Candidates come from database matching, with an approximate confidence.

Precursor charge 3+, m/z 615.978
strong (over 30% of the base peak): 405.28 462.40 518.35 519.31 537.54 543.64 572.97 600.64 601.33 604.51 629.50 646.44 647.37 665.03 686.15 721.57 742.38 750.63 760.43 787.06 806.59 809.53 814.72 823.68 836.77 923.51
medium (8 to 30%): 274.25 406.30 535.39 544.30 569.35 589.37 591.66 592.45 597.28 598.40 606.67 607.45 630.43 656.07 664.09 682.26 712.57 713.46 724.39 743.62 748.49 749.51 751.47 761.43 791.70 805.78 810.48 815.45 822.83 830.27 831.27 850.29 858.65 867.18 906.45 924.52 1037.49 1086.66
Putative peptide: ISGSSSGALYNYQLMVR - almost certain, 99%
Mods: none
Elemental formula: C80H128N22O26S
Monoisotopic mass: 1844.9091 Da
Bonds covered: 10 of 16
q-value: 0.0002
Observed mass: 1844.912 Da
Order not fixed by the main ion series: G3-L9
Peak identities: y2 274.25; y3 405.28; y3 isotope 406.30; b10^2+ 462.40; y4 518.35; y8^2+ 543.64; y9^2+ or b12^2+ 600.64; y5 646.44; b13-H2O^2+ or y11-NH3^2+ 656.07; b13^2+ 665.03; b14-H2O^2+ 712.57; b14^2+ 721.57; b9 760.43; b9 isotope 761.43; b15^2+ 787.06; y6 809.53; y6 isotope 810.48; y15^2+ 823.68; b16^2+ 836.77; y16^2+ 867.18; y7 or b10 923.51; b11 1037.49; y8 1086.66

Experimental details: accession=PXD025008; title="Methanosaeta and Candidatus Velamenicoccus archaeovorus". Sample details: run type: fraction series; organism: Methanosaeta and Candidatus Velamenicoccus archaeovorus (enrichment culture); material: cells; medium: methanogenic medium with limonene as carbon source; extract: 10 000 S pellet (10kS cells); fraction: gel slice 04. enzyme=trypsin. Tandem mass spectra were obtained on LTQ Orbitrap Velos by means of CID fragmentation. Fragment m/z values are accurate only to about 0.5.